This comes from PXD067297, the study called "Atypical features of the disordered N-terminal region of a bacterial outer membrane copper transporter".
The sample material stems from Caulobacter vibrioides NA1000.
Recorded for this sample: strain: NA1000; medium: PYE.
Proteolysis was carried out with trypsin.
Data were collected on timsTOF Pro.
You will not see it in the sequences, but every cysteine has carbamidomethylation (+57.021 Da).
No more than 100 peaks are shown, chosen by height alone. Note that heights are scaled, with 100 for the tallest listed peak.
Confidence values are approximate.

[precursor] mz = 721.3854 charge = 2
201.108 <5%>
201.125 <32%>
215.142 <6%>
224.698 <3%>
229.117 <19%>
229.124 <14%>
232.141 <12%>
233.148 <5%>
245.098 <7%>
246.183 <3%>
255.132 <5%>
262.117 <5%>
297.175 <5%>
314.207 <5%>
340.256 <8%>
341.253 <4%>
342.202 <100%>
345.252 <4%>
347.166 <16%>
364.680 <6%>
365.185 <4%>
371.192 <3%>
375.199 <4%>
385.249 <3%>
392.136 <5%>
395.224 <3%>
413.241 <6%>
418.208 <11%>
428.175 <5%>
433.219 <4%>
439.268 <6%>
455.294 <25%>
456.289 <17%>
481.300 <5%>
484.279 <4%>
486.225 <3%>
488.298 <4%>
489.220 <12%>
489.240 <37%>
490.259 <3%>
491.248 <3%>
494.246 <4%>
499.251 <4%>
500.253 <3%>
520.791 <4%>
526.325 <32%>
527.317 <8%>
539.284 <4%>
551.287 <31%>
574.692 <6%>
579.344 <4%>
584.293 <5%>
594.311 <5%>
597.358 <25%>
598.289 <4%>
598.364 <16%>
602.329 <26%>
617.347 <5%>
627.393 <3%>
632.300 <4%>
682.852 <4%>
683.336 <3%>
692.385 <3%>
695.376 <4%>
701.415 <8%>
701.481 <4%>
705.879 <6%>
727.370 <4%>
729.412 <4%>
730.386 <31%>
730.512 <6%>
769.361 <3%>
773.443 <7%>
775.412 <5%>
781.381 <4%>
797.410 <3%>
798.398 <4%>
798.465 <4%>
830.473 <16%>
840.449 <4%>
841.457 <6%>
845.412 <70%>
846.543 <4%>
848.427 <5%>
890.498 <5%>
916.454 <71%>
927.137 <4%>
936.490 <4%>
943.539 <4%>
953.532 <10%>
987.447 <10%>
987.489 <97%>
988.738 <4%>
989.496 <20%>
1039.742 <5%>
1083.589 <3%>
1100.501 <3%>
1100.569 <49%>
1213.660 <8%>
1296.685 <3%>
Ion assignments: y_2 +GR 232.141; y_3 +D 347.166; y_4 +A 418.208; y_5 +A 489.240; y_6 +L 602.329; y_7 +Q 730.386; y_8 +D 845.412; y_9 +A 916.454; y_10 +A 987.489; y_10++ 494.246; y_11 +L 1100.569; y_12 +L 1213.660; b_2 +DL 229.117; b_3 +L 342.202; b_4 +L 455.294; b_5 +A 526.325; b_6 +A 597.358; b_8 +DQ 840.449; b_9 +L 953.532; b_6-H2O 579.344; a_2 201.125; a_3 314.207; internal-LAAD 371.192; b_6 isotope 598.364
Sequence: DLLLAADQLAADGR, near certain
PTMs: none
Chemical formula: C61H104N18O22
Calculated mass: 1440.7573 Da
Precursor error: -0.7 ppm
Bonds covered: 11 of 13
From protein: Protein-glutamine gamma-glutamyltransferase-like C-terminal domain-containing protein (CCNA_03887, A0A0H3IA71)
Residues: 108-121
Organism: Caulobacter vibrioides